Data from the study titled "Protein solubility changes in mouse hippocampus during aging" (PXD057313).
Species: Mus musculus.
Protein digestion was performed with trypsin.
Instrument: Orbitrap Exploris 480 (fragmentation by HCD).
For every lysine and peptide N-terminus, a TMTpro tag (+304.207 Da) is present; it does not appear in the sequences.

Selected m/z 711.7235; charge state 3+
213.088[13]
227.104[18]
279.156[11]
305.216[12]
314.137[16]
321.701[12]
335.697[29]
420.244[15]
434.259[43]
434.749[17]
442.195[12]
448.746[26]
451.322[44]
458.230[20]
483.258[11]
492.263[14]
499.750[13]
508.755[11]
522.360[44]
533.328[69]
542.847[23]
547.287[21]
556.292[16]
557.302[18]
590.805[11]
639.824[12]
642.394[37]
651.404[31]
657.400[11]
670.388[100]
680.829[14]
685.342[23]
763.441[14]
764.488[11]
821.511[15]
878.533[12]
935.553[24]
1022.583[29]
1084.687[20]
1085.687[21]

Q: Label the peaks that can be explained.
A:
mz,ion
451.32,y1
522.36,y2
651.40,y3
764.49,y4
821.51,y5
878.53,y6
935.55,y7
1022.58,y8
434.26,b1
533.33,b2
670.39,b3
335.70,b3++
448.75,b5++
492.26,b6++
556.29,b7++
685.34,b11++
483.26,b6-H2O++
547.29,b7-H2O++
590.81,b8-H2O++
642.39,a3
227.10,int. PE
314.14,int. PES
442.20,int. PESQ
305.22,cleaved tag

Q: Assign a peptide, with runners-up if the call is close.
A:
  EVHPESQSGGGLEAK (confidence 99%)

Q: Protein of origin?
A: Armadillo repeat-containing X-linked protein 1 (Armcx1, Q9CX83), residues 96 to 110.

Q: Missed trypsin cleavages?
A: No missed sites.

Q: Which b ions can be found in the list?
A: b1, b2, b3, b5, b6, b7 and b11.

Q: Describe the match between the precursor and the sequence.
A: The theoretical m/z is 711.7192, which gives an error of +6.0 ppm.